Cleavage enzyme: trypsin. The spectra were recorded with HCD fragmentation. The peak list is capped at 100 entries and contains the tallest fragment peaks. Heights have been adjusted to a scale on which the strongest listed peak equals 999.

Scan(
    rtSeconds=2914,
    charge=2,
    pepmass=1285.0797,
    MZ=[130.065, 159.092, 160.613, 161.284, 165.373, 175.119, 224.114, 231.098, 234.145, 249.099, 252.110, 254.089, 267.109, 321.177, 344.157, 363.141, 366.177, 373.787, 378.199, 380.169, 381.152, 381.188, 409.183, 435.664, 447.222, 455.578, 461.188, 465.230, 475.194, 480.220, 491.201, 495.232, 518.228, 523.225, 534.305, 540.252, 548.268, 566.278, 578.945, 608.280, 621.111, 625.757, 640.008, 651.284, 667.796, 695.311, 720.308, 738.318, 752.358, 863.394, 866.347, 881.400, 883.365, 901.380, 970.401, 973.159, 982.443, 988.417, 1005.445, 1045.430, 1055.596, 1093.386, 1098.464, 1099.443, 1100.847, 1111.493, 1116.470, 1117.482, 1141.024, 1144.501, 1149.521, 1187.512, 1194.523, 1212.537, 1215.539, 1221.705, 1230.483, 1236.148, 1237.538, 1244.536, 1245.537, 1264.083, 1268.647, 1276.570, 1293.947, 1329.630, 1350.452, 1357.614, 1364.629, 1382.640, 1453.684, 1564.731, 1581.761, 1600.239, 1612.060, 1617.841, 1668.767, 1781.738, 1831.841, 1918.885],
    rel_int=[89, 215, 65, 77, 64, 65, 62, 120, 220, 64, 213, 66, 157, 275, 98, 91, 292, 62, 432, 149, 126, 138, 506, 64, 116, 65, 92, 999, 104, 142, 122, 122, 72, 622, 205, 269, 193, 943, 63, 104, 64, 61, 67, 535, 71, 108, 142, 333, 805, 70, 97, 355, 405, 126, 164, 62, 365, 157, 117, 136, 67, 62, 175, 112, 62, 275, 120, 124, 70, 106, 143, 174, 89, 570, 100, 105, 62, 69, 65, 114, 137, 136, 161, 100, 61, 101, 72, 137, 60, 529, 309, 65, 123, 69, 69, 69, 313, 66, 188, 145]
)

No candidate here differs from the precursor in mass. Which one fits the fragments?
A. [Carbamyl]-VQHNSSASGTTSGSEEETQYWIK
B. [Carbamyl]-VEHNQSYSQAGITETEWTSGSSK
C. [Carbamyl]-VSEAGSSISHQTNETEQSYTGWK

B, i.e. [Carbamyl]-VEHNQSYSQAGITETEWTSGSSK. b and y ions matched: 1 for A, 26 for B and 0 for C.

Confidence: very strong
Fragment matches: 234.145 y2 | 321.177 y3 | 378.199 y4 | 465.230 y5 | 566.278 y6 | 752.358 y7 | 881.400 y8 | 982.443 y9 | 1111.493 y10 | 1212.537 y11 | 1382.640 y13 | 1453.684 y14 | 1668.767 y16 | 1831.841 y17 | 1918.885 y18 | 1149.521 y21^2 | 409.183 b3 | 523.225 b4 | 651.284 b5 | 738.318 b6 | 901.380 b7 | 988.417 b8 | 1116.470 b9 | 1187.512 b10 | 1244.536 b11 | 1357.614 b12 | 447.222 y5-18 | 548.268 y6-18 | 863.394 y8-18 | 1194.523 y11-18 | 1364.629 y13-18 | 720.308 b6-18 | 883.365 b7-18 | 970.401 b8-18 | 1098.464 b9-18 | 1099.443 b9-17 | 381.188 a3 | 495.232 a4 | 1276.570 precursor-17^2 | 224.114 int HN-28 | 231.098 int TE | 249.099 int EH-18 | 252.110 int HN | 267.109 int EH | 344.157 int SQAG | 363.141 int EHN-18 | 380.169 int HNQ | 381.152 int EHN | 461.188 int TETE | 518.228 int TEWT | 159.092 imm W | 1117.482 b9 isotope | 1245.537 b11 isotope